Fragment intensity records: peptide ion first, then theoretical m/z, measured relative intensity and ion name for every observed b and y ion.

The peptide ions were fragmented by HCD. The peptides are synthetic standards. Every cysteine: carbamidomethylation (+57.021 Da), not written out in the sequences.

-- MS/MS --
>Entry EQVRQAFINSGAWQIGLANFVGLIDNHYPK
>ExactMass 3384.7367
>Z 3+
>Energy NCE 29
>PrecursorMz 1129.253
mz | rel_int | Annotation
1056.55 | 1000 | y9
1487.74 | 744 | b13
1487.76 | 744 | y13
1301.66 | 720 | b12
1302.68 | 710 | y11
808.40 | 619 | b14^2+
1416.73 | 591 | y12
1155.62 | 567 | y10
1657.87 | 535 | y15
972.53 | 524 | b8
744.37 | 499 | b13^2+
744.39 | 499 | y13^2+
864.94 | 464 | b15^2+
886.44 | 418 | y7
244.17 | 415 | y2
893.46 | 399 | b16^2+
1116.07 | 313 | b20^2+
1086.57 | 304 | b9
829.44 | 295 | y15^2+
658.33 | 289 | y5
651.33 | 287 | b12^2+
773.36 | 283 | y6
859.44 | 277 | b7
950.00 | 260 | b17^2+
950.01 | 260 | y17^2+
407.23 | 247 | y3
651.85 | 225 | y11^2+
885.98 | 218 | y16^2+
708.87 | 213 | y12^2+
1043.05 | 205 | y18^2+
1173.60 | 184 | b10
1615.80 | 184 | b14
712.37 | 178 | b6
800.93 | 150 | y14^2+
999.53 | 149 | y8
1600.85 | 132 | y14
1230.62 | 124 | b11
1770.95 | 123 | y16
544.29 | 118 | y4
985.52 | 116 | b18^2+
1728.88 | 113 | b15
1571.80 | 110 | b28^2+
578.31 | 108 | y10^2+
1107.08 | 102 | y20^2+
1165.61 | 97 | b21^2+
615.81 | 84 | b11^2+
1042.54 | 83 | b19^2+
1898.99 | 69 | b17
1899.01 | 69 | y17
528.78 | 63 | y9^2+
513.28 | 62 | b4
258.11 | 57 | b2
147.11 | 47 | y1
1207.62 | 44 | y22^2+
641.34 | 38 | b5
543.79 | 31 | b9^2+

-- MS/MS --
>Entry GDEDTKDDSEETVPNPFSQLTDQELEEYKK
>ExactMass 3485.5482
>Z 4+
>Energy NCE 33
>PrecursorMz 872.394
mz | rel_int | Annotation
927.96 | 1000 | y15^2+
1282.62 | 791 | y10
147.11 | 609 | y1
438.27 | 541 | y3
1033.51 | 515 | y17^2+
567.31 | 500 | y4
809.44 | 449 | y6
275.21 | 441 | y2
696.36 | 387 | y5
173.06 | 365 | b2
518.17 | 354 | b5
1181.57 | 348 | y9
938.48 | 304 | y7
1066.54 | 290 | y8
1610.79 | 281 | y13
1395.70 | 244 | y11
963.35 | 211 | b9
761.29 | 199 | b7
302.10 | 195 | b3
1092.40 | 190 | b10
661.75 | 170 | b12^2+
879.43 | 168 | y14^2+
611.22 | 136 | b11^2+

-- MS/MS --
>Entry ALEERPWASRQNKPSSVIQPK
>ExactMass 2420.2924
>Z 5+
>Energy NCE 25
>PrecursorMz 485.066
mz | rel_int | Annotation
185.13 | 1000 | b2
428.25 | 584 | y8^2+
244.17 | 399 | y2
584.30 | 287 | b15^3+
608.34 | 200 | y16^3+
758.44 | 167 | y7
855.49 | 153 | y8
522.94 | 128 | b13^3+
147.11 | 99 | y1
480.24 | 95 | b12^3+
513.96 | 85 | y14^3+
703.38 | 50 | y18^3+
555.29 | 42 | b14^3+
372.22 | 39 | y3
314.17 | 35 | b3
300.16 | 27 | b5^2+

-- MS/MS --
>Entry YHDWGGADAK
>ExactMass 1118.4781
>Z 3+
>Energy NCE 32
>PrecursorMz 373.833
mz | rel_int | Annotation
218.15 | 1000 | y2
147.11 | 587 | y1
301.13 | 542 | b2
333.18 | 509 | y3
461.24 | 428 | y5
416.16 | 307 | b3
518.26 | 268 | y6
404.21 | 253 | y4
202.61 | 69 | y4^2+
716.28 | 68 | b6
231.12 | 43 | y5^2+
330.13 | 30 | b5^2+
659.26 | 23 | b5

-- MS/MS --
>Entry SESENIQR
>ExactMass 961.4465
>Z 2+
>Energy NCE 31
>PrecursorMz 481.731
mz | rel_int | Annotation
746.38 | 1000 | y6
217.08 | 361 | b2
530.30 | 282 | y4
659.35 | 164 | y5
175.12 | 145 | y1
303.18 | 130 | y2
416.26 | 82 | y3
304.11 | 29 | b3
875.42 | 20 | y7
547.20 | 4 | b5

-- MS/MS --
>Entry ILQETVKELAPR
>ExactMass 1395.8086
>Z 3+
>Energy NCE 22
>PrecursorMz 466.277
mz | rel_int | Annotation
585.83 | 1000 | y10^2+
642.37 | 495 | y11^2+
227.18 | 170 | b2
521.80 | 91 | y9^2+
457.28 | 32 | y8^2+
343.21 | 30 | y3
357.22 | 28 | y6^2+
585.34 | 25 | y5
456.29 | 24 | y4
471.27 | 19 | b8^2+
272.17 | 17 | y2
355.23 | 16 | b3
684.39 | 8 | b6
713.43 | 6 | y6
941.53 | 4 | b8
406.75 | 4 | b7^2+
406.75 | 4 | y7^2+

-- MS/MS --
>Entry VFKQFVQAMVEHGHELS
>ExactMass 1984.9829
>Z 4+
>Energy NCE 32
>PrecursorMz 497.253
mz | rel_int | Annotation
110.07 | 1000 | imm(H)
650.37 | 340 | b5
907.43 | 228 | y8
503.30 | 207 | b4
106.05 | 195 | y1
679.32 | 193 | y6
1109.50 | 163 | y10
808.36 | 150 | y7
1038.47 | 106 | y9
619.29 | 97 | y11^2+
555.26 | 87 | y10^2+
247.14 | 81 | b2
325.69 | 78 | b5^2+
749.43 | 78 | b6
580.62 | 77 | y15^3+
542.26 | 64 | y5

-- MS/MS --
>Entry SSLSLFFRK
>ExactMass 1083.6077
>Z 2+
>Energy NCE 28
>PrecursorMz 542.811
mz | rel_int | Annotation
797.47 | 1000 | y6
597.35 | 732 | y4
455.78 | 599 | y7^2+
710.43 | 457 | y5
399.24 | 259 | y6^2+
499.30 | 250 | y8^2+
175.07 | 244 | b2
450.28 | 223 | y3
910.55 | 218 | y7
375.19 | 184 | b4
288.16 | 122 | b3
303.21 | 68 | y2
355.72 | 55 | y5^2+
147.11 | 53 | y1
938.51 | 43 | b8
488.27 | 32 | b5
997.58 | 19 | y8
469.76 | 10 | b8^2+
299.18 | 9 | y4^2+
635.34 | 8 | b6

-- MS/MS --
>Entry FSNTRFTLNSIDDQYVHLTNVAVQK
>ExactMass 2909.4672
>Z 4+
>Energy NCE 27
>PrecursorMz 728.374
mz | rel_int | Annotation
815.42 | 1000 | y14^2+
922.13 | 344 | b24^3+
915.47 | 322 | y16^2+
871.96 | 311 | y15^2+
972.49 | 264 | y17^2+
892.80 | 219 | y23^3+
967.50 | 195 | b8
757.90 | 191 | y13^2+
921.81 | 182 | y24^3+
854.42 | 167 | b7
1009.58 | 153 | y9
584.79 | 144 | b10^2+
235.11 | 138 | b2
759.44 | 136 | y7
1168.57 | 115 | b10
275.17 | 103 | y2
147.11 | 79 | y1
505.29 | 74 | y9^2+
541.27 | 73 | b9^2+
700.39 | 72 | y12^2+
1081.54 | 70 | b9
606.30 | 64 | b5
445.28 | 64 | y4
374.24 | 53 | y3
484.25 | 52 | b8^2+
427.71 | 45 | b7^2+
636.36 | 44 | y11^2+
1108.65 | 44 | y10
753.37 | 40 | b6
854.78 | 37 | y22^3+
658.39 | 37 | y6
581.64 | 36 | y15^3+
1029.04 | 28 | y18^2+
554.83 | 27 | y10^2+
641.33 | 25 | b11^2+
544.35 | 17 | y5